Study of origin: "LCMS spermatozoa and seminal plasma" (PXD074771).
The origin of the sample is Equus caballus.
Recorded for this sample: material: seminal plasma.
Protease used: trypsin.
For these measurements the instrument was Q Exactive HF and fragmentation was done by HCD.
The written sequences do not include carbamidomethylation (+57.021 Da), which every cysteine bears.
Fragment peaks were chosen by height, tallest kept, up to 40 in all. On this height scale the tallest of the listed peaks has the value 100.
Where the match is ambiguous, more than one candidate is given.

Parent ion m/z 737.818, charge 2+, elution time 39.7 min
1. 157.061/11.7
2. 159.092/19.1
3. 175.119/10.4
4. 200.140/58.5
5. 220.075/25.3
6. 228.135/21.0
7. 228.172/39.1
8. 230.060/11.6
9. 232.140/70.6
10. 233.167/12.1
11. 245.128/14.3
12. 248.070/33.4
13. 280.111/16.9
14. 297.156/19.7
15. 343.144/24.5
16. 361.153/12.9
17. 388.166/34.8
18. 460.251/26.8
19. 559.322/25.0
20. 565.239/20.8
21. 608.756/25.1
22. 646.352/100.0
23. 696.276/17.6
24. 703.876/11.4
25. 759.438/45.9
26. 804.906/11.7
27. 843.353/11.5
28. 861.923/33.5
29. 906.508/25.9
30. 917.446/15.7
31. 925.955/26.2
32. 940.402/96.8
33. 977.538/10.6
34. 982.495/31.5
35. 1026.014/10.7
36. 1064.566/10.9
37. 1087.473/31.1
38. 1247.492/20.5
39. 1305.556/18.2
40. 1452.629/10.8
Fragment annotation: a2 = 200.140; b2 = 228.135; b3 = 388.166; y5 = 565.239; y6 = 696.276; y7 = 843.353; y8 = 940.402; y9 = 1087.473; y10 = 1247.492
Interpretation: NLCFPFMGCSNK
Certainty: 0.99
PTMs: only the fixed ones | Chemical formula: C63H95N17O18S3 | Matched intensity: 29% | Organism: Equus caballus | Precursor neutral mass: 1473.621 Da | Order not shown by the fragments: N1-L2, G8-K12